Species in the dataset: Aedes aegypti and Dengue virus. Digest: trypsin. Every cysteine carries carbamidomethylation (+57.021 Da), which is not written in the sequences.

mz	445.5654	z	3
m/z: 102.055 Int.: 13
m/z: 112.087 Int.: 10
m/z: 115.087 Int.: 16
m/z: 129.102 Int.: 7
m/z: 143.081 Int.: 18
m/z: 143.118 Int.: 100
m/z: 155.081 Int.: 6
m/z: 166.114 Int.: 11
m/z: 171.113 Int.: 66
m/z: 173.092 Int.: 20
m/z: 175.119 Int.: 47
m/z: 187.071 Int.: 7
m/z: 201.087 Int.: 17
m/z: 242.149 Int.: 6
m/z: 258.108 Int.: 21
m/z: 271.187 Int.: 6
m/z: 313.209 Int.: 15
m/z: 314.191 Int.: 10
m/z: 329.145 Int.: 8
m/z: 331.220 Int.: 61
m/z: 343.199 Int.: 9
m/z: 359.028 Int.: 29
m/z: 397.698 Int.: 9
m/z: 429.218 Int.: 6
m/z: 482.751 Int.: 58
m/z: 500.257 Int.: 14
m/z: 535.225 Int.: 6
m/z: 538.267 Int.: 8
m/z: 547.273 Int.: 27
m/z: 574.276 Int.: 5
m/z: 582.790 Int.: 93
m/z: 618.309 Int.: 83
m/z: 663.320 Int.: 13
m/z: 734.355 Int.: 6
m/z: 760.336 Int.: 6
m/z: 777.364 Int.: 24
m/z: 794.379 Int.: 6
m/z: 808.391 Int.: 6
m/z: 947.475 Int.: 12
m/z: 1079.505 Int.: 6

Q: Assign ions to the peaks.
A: [(102.055, "immonium E"), (112.087, "immonium R-NH3"), (115.087, "internal-AA-CO"), (143.081, "internal-AA"), (143.118, "a2"), (166.114, "y2²⁺"), (171.113, "b2"), (173.092, "internal-AE-CO"), (175.119, "y1"), (187.071, "internal-EG"), (201.087, "internal-AE"), (242.149, "b3"), (258.108, "internal-AEG"), (313.209, "y2-H2O"), (314.191, "y2-NH3"), (329.145, "internal-AAEG"), (331.220, "y2"), (397.698, "y6²⁺"), (429.218, "y3-NH3"), (482.751, "y8²⁺"), (500.257, "y4-NH3"), (538.267, "y9-H2O²⁺"), (547.273, "y9²⁺"), (574.276, "y10-NH3²⁺"), (582.790, "y10²⁺"), (618.309, "y11²⁺"), (663.320, "y5-NH3"), (777.364, "y6-NH3"), (947.475, "y8-NH3")]

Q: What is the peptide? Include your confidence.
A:
- VAAEGINYADRR 0.99

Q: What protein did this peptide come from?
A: Genome polyprotein (A0A1S6Q9R3, Dengue virus), residues 2025 to 2036; the same sequence is also encoded elsewhere (other genes: 170).

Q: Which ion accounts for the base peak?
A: The m/z 143.118 peak is a2, meaning the first 2 residues (VA), charge 1+, minus CO.

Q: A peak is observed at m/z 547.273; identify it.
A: At m/z 547.273: y9²⁺, corresponding to the last 9 residues (EGINYADRR), charge 2+.